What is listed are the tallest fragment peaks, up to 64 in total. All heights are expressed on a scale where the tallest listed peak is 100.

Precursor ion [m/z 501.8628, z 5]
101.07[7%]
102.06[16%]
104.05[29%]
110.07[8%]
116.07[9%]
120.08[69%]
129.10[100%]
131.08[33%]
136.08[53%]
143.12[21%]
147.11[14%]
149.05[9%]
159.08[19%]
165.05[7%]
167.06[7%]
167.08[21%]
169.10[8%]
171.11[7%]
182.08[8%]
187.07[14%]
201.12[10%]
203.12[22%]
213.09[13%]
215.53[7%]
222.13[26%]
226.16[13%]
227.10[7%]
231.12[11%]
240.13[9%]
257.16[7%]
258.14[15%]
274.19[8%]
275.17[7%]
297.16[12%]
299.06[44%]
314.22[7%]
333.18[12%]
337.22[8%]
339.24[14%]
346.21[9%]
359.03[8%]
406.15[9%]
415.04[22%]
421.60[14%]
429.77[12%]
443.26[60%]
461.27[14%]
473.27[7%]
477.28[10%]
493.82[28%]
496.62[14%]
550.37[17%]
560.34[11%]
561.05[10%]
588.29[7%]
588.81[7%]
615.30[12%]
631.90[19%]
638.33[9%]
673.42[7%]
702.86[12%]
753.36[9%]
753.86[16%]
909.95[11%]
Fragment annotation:
- 101.07: immonium Q
- 102.06: immonium E
- 104.05: immonium M
- 129.10: y1-H2O
- 147.11: y1
- 203.12: a2
- 222.13: y4++
- 231.12: b2
- 257.16: y2-H2O
- 258.14: y2-NH3
- 275.17: y2
- 346.21: y3
- 443.26: y4
- 909.95: b16++
First choice: MVEMEKKLEKGEAIDSMIPAQK
Match probability: 90%
Formula: C107H185N27O35S3
Calculated mass: 2504.2689 Da
Precursor mass error: +3.5 ppm
Explained intensity: 31%
Bonds covered: 6 of 21
Precursor neutral mass: 2504.278 Da

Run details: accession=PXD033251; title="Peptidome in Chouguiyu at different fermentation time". The analysed material came from Siniperca chuatsi. Conditions of this sample: material: fermented fish (Chouguiyu); treatment: spontaneous fermentation; time: 8 days fermentation; extract: peptide extract (0.01 M HCl, ethanol deproteinised). The peptides were measured without protease digestion. Spectra were acquired by HCD fragmentation; the instrument was Q Exactive HF.